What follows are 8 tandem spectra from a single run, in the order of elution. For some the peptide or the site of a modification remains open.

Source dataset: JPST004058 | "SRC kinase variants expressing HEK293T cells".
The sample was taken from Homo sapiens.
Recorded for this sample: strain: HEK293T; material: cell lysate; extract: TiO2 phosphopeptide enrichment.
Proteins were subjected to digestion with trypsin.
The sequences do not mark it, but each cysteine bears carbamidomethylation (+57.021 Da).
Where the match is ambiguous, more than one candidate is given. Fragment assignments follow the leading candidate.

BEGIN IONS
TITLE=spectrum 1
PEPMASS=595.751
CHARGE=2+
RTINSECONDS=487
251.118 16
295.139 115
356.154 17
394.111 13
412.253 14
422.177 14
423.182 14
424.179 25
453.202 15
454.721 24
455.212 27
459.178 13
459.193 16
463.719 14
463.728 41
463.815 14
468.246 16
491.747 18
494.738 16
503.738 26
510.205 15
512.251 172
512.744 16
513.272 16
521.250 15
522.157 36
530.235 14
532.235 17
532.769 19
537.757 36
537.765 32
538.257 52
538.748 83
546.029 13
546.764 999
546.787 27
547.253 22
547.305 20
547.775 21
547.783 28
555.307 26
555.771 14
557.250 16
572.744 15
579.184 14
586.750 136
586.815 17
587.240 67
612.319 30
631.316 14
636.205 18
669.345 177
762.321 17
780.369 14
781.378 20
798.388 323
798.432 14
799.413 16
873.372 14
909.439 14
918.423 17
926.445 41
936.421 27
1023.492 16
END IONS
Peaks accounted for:
y5 555.31
y6 612.32
y7 669.35
y8 798.39
y9 926.45
y9^2 463.73
y10 1023.49
y10^2 512.25
b4 522.16
b5 579.18
b6 636.21
y8-H2O 780.37
y9-H2O^2 454.72
y9-NH3^2 455.21
y10-NH3^2 503.74
b3-H3PO4 295.14
b4-H3PO4 424.18
b8-H3PO4 762.32
b10-H3PO4 918.42
precursor-H3PO4^2 546.76
precursor-H2O^2 586.75
precursor-NH3^2 587.24
Rank 1: S[+79.9663]PQEGGSHVGR
Estimated confidence: 99%
Alternative assignments: none close
Modified residues: phosphorylation on S1
Theoretical neutral mass: 1189.4877 Da
Intensity explained: 74%
Backbone bonds with an ion: 6 of 10
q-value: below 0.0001

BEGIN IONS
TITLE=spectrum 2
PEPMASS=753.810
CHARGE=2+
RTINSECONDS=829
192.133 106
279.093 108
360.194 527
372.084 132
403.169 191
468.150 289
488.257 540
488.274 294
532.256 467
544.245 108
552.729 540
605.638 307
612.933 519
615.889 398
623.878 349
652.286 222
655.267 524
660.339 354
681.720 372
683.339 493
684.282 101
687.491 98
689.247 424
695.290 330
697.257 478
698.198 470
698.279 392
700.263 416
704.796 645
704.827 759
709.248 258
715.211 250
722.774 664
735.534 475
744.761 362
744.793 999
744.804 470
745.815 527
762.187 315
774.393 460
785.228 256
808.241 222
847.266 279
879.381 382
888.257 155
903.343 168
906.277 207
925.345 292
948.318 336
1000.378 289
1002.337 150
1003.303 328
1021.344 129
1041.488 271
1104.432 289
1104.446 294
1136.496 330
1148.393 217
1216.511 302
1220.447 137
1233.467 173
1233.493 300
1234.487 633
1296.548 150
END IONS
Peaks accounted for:
y4 360.19
y5 488.26
y7 660.34
y8 774.39
y10 1104.45
y10^2 552.73
y11 1233.49
y12^2 697.26
b3 403.17
b6 847.27
b7 948.32
y9-NH3 1000.38
b5-H2O 715.21
b8-NH3 1002.34
precursor-H3PO4^2 704.83
precursor-H2O^2 744.80
Rank 1: ICESY[+79.9663]NTAQAGGR
Estimated confidence: 99%
Alternative assignments: none close
Modified residues: phosphorylation on Y5
Theoretical neutral mass: 1505.5970 Da
Intensity explained: 28%
Backbone bonds with an ion: 8 of 12

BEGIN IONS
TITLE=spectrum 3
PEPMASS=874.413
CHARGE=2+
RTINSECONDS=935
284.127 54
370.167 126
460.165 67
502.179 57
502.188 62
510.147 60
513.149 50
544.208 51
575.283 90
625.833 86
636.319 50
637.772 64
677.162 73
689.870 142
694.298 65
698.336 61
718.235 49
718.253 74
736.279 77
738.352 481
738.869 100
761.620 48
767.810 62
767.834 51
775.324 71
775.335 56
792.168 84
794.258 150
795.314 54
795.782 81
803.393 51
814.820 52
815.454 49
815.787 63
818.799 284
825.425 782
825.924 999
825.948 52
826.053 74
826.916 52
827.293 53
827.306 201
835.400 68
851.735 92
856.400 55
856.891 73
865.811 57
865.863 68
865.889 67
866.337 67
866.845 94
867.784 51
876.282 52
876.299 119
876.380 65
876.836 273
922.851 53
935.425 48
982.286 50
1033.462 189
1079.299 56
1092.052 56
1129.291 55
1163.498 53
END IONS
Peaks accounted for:
y5 698.34
y13^2 738.35
b4 370.17
b9 835.40
y7-H3PO4 815.45
b11-NH3 1033.46
precursor-H3PO4^2 825.43
precursor-NH3^2 865.89
precursor-H3PO4^2 isotope 825.92
Rank 1: GSQPPPAAESQSS[+79.9663]LRR
Estimated confidence: 50%
Alternative assignments: GSQPPPAAESQS[+79.9663]SLRR, 35%
The fragments leave the site open.

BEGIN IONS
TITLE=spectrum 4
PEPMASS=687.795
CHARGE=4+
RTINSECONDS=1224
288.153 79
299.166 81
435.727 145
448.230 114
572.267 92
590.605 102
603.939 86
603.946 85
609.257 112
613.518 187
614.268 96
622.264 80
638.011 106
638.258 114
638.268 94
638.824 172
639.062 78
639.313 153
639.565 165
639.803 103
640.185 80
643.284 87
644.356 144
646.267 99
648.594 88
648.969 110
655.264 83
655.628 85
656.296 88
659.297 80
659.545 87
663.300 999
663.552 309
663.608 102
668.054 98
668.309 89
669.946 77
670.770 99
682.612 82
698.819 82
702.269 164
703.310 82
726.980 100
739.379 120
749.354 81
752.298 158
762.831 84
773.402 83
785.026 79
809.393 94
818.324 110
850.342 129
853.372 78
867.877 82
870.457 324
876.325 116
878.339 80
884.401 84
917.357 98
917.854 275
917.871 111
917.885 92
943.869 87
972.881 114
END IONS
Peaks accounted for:
y4 448.23
y6 644.36
y7 773.40
y8 870.46
y8^2 435.73
y17^3 603.95
y24^3 850.34
y24^4 638.01
b6 622.26
b13^2 670.77
b20^3 702.27
y16-NH3^2 853.37
b7-H3PO4 639.31
precursor-H3PO4^4 663.30
y24^4 isotope 638.26
y24^4 isotope 638.27
precursor-H3PO4^4 isotope 663.55
Rank 1: KAPS[+79.9663]ASDSDSKADS[+79.9663]DGAKPEPVAMAR
Estimated confidence: 20%
Alternative assignments: KAPSAS[+79.9663]DSDSKADS[+79.9663]DGAKPEPVAMAR, 20%; KAPSASDSDS[+79.9663]KADS[+79.9663]DGAKPEPVAMAR, 10%; KAPS[+79.9663]ASDSDS[+79.9663]KADSDGAKPEPVAMAR, 5%
The fragments leave the site open.

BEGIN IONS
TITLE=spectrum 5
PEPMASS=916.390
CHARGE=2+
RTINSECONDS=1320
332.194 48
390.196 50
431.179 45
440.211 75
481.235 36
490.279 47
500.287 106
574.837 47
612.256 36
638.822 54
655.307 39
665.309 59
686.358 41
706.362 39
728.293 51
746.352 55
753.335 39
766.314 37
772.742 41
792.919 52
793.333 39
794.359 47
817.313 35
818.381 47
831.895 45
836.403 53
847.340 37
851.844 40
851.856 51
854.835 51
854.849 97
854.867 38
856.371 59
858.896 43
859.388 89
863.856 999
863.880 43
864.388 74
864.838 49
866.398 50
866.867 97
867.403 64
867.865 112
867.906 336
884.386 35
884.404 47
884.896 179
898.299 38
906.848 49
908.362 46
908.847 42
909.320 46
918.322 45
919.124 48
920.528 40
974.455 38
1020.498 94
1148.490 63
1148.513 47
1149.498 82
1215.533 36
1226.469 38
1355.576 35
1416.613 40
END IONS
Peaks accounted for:
y3 390.20
y12 1416.61
y15^2 858.90
b12 1355.58
b15-H3PO4^2 794.36
precursor-H3PO4^2 867.40
Rank 1: DGDKS[+79.9663]PM[+15.9949]SSLQISNEK
Estimated confidence: 60%
Alternative assignments: DGDKSPM[+15.9949]SS[+79.9663]LQISNEK, 15%; DGDKSPM[+15.9949]S[+79.9663]SLQISNEK, 10%; DGDKSPM[+15.9949]SSLQIS[+79.9663]NEK, 5%
The fragments leave the site open.

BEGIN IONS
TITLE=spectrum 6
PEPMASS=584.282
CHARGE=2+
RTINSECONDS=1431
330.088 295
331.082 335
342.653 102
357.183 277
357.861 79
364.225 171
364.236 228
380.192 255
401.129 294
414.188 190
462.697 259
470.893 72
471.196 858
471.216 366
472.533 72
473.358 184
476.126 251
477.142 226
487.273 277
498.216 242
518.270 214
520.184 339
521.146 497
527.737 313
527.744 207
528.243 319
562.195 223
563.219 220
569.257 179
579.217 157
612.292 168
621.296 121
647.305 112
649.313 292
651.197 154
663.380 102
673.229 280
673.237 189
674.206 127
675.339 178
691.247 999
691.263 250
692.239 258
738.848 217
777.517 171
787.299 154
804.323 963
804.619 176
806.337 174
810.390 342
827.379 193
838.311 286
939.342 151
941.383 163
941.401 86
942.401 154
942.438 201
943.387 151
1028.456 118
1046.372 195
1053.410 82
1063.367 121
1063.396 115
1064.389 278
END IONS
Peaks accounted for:
y4 562.20
y5 691.25
y6 804.32
y7 941.38
y7^2 471.20
y8^2 527.74
b3 364.24
b6 663.38
y5-H2O 673.24
y6-NH3 787.30
int(HLE) 380.19
y8^2 isotope 528.24
Rank 1: IIHLEGSY[+79.9663]R
Estimated confidence: 99%
Alternative assignments: none close
Modified residues: phosphorylation on Y8
Theoretical neutral mass: 1166.5485 Da
Intensity explained: 31%
Backbone bonds with an ion: 6 of 8

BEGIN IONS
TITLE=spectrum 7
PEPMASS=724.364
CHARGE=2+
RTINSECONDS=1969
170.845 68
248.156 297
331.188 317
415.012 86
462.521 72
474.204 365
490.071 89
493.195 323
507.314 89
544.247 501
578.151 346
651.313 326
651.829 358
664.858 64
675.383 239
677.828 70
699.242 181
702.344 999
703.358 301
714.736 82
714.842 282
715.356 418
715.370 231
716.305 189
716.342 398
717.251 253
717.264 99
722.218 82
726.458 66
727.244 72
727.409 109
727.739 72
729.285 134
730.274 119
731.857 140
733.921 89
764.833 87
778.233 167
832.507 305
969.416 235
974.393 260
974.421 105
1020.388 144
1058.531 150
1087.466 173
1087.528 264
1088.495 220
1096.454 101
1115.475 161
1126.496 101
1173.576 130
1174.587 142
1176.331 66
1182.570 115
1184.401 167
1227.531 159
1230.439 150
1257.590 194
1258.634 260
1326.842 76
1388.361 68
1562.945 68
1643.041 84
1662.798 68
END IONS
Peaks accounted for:
y2 248.16
y8 832.51
b5 717.26
b8 974.39
b9 1087.47
b9^2 544.25
b11^2 651.31
b5-H2O 699.24
b10-H2O 1182.57
precursor-H3PO4^2 675.38
precursor-H2O^2 715.36
Rank 1: TRY[+79.9663]DTSLGLLTK
Estimated confidence: 90%
Alternative assignments: none close
Modified residues: phosphorylation on Y3
Theoretical neutral mass: 1446.7120 Da
Intensity explained: 24%
Backbone bonds with an ion: 6 of 11

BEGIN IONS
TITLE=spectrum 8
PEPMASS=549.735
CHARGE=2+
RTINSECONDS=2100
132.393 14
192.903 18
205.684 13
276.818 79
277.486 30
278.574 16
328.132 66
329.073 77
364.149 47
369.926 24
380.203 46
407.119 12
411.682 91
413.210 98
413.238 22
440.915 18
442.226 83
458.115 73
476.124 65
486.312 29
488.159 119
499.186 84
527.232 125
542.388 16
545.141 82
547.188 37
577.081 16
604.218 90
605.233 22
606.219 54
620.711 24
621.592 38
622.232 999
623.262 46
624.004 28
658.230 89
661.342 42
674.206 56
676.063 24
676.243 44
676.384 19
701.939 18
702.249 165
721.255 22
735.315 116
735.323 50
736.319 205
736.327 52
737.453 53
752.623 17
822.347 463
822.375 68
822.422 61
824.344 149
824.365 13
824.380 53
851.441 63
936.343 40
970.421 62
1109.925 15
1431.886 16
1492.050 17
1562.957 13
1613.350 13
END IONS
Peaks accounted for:
y4 622.23
y5 735.32
y6 822.35
y6^2 411.68
b3 364.15
y4-H2O 604.22
b5-H2O 702.25
int(Y[+79.9663]MT-H2O) 458.12
int(Y[+79.9663]MT) 476.12
int(IY[+79.9663]M) 488.16
Rank 1: EFSIY[+79.9663]MTK
Estimated confidence: 90%
Alternative assignments: none close
Modified residues: phosphorylation on Y5
Theoretical neutral mass: 1097.4504 Da
Intensity explained: 47%
Backbone bonds with an ion: 3 of 7